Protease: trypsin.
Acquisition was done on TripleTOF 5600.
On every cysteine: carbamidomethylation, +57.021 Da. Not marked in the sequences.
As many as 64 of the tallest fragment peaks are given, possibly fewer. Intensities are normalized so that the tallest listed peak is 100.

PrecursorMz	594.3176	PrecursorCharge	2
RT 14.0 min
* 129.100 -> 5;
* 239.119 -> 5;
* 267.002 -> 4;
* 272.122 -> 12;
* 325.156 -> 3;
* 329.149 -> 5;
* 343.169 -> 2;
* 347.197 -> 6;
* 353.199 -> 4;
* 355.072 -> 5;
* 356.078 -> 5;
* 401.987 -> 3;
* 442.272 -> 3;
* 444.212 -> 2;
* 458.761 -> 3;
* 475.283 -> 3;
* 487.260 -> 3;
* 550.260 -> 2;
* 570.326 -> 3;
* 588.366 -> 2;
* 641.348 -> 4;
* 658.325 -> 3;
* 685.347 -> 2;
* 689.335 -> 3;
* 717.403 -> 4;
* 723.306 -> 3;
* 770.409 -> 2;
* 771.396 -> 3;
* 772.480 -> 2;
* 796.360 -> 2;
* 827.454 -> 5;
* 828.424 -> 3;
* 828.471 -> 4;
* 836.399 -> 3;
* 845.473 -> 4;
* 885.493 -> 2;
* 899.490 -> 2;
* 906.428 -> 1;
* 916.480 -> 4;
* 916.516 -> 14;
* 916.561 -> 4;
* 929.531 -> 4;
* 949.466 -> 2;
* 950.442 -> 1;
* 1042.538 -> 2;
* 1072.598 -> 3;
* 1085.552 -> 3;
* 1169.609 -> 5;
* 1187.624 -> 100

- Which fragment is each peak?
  [(347.197, "y(3)+"), (475.283, "y(4)+"), (588.366, "y(5)+"), (717.403, "y(6)+"), (845.473, "y(7)+"), (916.516, "y(8)+"), (458.761, "y(8)++"), (1072.598, "y(10)+"), (272.122, "b(3)+"), (129.100, "y(1)-H2O+"), (827.454, "y(7)-H2O+"), (899.490, "y(8)-NH3+"), (325.156, "b(4)-H2O+"), (1187.624, "p+")]

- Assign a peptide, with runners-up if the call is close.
  DGVAQELKAEK, 0.99

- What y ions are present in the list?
  y3, y4, y5, y6, y7, y8 and y10.